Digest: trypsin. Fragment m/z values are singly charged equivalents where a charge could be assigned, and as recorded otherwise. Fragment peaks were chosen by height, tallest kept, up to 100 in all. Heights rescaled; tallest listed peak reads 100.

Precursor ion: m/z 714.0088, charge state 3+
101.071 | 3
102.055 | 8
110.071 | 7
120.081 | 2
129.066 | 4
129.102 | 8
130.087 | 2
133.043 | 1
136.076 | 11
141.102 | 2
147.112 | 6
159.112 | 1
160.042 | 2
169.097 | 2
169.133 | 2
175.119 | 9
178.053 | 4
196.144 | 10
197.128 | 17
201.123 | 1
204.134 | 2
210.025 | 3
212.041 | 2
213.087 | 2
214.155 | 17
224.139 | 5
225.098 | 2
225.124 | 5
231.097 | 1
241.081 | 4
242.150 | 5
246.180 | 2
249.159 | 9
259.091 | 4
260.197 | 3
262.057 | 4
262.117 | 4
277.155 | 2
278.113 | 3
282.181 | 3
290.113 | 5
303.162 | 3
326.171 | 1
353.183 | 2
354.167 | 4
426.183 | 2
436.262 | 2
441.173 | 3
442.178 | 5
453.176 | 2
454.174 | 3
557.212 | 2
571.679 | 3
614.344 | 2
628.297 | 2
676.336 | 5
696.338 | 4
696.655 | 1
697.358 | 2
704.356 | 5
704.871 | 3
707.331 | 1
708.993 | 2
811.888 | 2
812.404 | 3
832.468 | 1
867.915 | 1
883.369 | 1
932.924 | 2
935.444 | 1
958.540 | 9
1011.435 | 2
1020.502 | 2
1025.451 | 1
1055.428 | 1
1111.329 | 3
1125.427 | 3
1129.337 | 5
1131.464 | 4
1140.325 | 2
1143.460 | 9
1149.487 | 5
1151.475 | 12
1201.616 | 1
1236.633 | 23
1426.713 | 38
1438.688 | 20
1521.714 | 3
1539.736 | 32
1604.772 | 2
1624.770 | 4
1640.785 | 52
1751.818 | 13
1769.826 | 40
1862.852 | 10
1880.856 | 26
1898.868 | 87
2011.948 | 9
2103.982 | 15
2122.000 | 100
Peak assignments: 175.119 (y1), 958.540 (y7), 1236.633 (y9), 676.336 (y10++), 1438.688 (y11), 1539.736 (y12), 1640.785 (y13), 1769.826 (y14), 1898.868 (y15), 2011.948 (y16), 242.150 (b2), 1521.714 (y12-H2O), 811.888 (y13-H2O++), 1751.818 (y14-H2O), 1880.856 (y15-H2O), 224.139 (b2-H2O), 225.124 (b2-NH3), 353.183 (b3-H2O), 354.167 (b3-NH3), 101.071 (a1), 214.155 (a2), 213.087 (internal ET-H2O), 231.097 (internal ET), 241.081 (internal EE-H2O), 259.091 (internal EE), 102.055 (imm E), 136.076 (imm Y)
Call: QIEETTSDYDREKLQER (0.99)
Calculated mass: 2139.0080 Da
Mass error: -1.6 ppm
Share of listed intensity explained: 51%
Bonds covered: 10 of 16
Order not fixed by the main ion series: Y9-D10, R11-E16